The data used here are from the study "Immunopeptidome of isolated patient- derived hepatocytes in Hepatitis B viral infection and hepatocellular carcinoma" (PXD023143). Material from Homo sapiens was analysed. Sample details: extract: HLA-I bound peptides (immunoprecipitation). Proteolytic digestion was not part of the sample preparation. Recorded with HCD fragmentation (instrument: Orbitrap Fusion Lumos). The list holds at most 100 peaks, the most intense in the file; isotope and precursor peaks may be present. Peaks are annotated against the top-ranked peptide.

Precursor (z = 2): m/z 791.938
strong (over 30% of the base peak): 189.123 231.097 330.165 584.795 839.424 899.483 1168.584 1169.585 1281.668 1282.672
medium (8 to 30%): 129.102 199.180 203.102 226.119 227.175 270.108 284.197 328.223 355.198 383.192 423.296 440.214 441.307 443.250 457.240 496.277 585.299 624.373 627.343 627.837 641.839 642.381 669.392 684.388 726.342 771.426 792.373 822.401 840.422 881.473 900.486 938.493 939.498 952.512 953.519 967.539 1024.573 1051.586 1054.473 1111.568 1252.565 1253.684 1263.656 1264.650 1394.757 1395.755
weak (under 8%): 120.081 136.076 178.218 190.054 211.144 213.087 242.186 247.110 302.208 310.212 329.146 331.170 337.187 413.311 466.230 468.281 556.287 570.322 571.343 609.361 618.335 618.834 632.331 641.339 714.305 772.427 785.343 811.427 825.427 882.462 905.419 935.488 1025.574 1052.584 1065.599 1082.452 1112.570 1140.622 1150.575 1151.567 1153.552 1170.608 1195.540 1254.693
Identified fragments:
ion	m/z
b12	1281.668
b11	1168.584
b8	899.483
b2	231.097
b12 isotope	1282.672
b3	330.165
b11++	584.795
b11 isotope	1169.585
y2	189.123
b8 isotope	900.486
internal-PDGL	383.192
internal-PDG	270.108
internal-PDGLI	496.277
a2	203.102
b11++ isotope	585.299
internal-LI	227.175
b13	1394.757
y7	684.388
b6	642.381
internal-LI-CO	199.180
b12-NH3	1264.650
b7	771.426
b13 isotope	1395.755
b10	1111.568
b4	443.250
internal-KAEQ	457.240
b12-H2O	1263.656
b12++ isotope	641.839
b8-H2O	881.473
internal-QP	226.119
y3-H2O	284.197
b6-H2O	624.373
y3	302.208
b12++	641.339
b12-H2O++	632.331
internal-PDGLIL	609.361
b8-NH3	882.462
b7 isotope	772.427
b2-H2O	213.087
b10 isotope	1112.570
b11-NH3	1151.567
b10++	556.287
b3 isotope	331.170
b11-H2O	1150.575
internal-IK	242.186
y11	1140.622
b5	571.343
internal-AEQ	329.146
Best candidate: TEVIKAEQPDGLILG
Match confidence: secure, 99%
Chemical formula: C70H119N17O24; Calculated mass: 1581.8614 Da; Matched intensity: 68%; Bond coverage: 11 of 14; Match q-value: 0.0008; Source protein: Carbamoyl-phosphate synthase [ammonia], mitochondrial (CPS1, P31327); Species: Homo sapiens; Measured neutral mass: 1581.861 Da